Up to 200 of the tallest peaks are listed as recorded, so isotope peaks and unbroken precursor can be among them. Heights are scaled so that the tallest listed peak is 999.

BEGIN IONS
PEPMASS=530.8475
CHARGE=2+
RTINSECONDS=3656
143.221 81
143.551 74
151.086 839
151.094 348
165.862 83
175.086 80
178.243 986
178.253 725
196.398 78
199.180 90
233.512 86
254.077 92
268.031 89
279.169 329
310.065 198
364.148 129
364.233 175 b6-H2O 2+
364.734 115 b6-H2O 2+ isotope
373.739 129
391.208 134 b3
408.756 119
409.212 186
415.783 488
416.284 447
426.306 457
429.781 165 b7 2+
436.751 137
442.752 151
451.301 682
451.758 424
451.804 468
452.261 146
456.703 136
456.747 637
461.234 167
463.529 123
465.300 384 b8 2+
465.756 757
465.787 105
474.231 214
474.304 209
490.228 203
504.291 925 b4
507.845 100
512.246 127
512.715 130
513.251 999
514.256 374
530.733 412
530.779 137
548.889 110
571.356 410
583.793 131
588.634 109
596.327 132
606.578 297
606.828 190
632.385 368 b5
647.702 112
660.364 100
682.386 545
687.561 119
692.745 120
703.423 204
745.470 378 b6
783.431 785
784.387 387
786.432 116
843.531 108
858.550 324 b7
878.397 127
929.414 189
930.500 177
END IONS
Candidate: RYAIKILAI (99%)
Cleavages seen: 6 of 8 | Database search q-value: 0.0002 | Protein: Tetratricopeptide repeat protein 12 (TTC12, Q9H892) | Taxon: Homo sapiens | Measured neutral mass: 1059.680 Da | Stretches of unproven order: R1-A3

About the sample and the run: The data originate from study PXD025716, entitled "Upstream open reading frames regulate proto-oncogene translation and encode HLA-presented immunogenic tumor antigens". Sample from Homo sapiens. Conditions of this sample: material: CD34-enriched hematopoietic progenitor cells from mobilized blood; clinical group: benign (no hematological malignancy); extract: HLA class I peptides (W6/32 immunoaffinity); method: nano-LC-MS/MS, Orbitrap Fusion Lumos, CID, positive. Prep note: protease digestion skipped. Precursors were fragmented using CID.